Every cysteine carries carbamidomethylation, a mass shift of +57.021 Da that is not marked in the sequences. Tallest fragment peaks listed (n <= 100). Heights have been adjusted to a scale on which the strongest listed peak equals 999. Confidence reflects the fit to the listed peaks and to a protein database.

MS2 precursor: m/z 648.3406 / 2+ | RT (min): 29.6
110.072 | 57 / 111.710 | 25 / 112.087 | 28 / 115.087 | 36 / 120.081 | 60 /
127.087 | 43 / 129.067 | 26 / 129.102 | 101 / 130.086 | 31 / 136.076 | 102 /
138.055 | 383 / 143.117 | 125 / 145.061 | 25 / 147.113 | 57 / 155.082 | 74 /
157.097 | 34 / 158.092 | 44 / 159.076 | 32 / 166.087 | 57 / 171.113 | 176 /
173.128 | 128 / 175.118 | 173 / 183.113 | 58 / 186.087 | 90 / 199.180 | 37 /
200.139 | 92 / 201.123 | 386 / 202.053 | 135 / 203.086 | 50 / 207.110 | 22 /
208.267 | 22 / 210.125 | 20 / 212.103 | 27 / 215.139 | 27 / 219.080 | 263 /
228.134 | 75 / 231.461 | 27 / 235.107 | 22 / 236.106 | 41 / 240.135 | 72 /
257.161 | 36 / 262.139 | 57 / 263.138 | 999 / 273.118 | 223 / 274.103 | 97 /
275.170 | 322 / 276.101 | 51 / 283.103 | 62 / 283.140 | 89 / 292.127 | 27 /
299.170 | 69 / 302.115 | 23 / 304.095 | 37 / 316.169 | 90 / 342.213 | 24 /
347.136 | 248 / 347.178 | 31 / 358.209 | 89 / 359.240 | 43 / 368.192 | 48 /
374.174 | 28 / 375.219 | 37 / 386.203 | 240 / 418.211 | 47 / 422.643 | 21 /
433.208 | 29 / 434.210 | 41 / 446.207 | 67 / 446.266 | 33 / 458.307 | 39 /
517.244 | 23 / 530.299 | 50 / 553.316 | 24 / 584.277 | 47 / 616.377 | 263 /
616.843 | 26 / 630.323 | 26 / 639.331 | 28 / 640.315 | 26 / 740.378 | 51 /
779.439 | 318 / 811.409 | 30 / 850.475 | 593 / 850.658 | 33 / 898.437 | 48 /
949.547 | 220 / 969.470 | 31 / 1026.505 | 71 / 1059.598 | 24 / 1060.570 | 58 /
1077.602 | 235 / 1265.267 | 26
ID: AM[+15.9949]QVAYGTVALR
How sure: secure, 99%
Calculated monoisotopic mass: 1294.6704 Da; Precursor mass error: -2.9 ppm; Share of listed intensity explained: 36%; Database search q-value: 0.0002; Precursor neutral mass: 1294.667 Da
Fragment annotation:
mz,ion
112.087,immonium R-NH3
136.076,immonium Y
155.082,b(2)-CH4SO
158.092,y(1)-NH3
175.118,y(1)
219.080,b(2)
283.140,b(3)-CH4SO
292.127,int(AYG)
299.170,int(QVA)
342.213,y(3)-NH3
347.136,b(3)
359.240,y(3)
418.211,a(4)
446.207,b(4)
458.307,y(4)
517.244,b(5)
530.299,y(10)-H2O++
616.377,y(6)
639.331,precursor-H2O++
779.439,y(7)
850.475,y(8)
949.547,y(9)
1059.598,y(10)-H2O
1060.570,y(10)-NH3
1077.602,y(10)

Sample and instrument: Protease for the digest: trypsin. These are HCD spectra acquired on Q Exactive.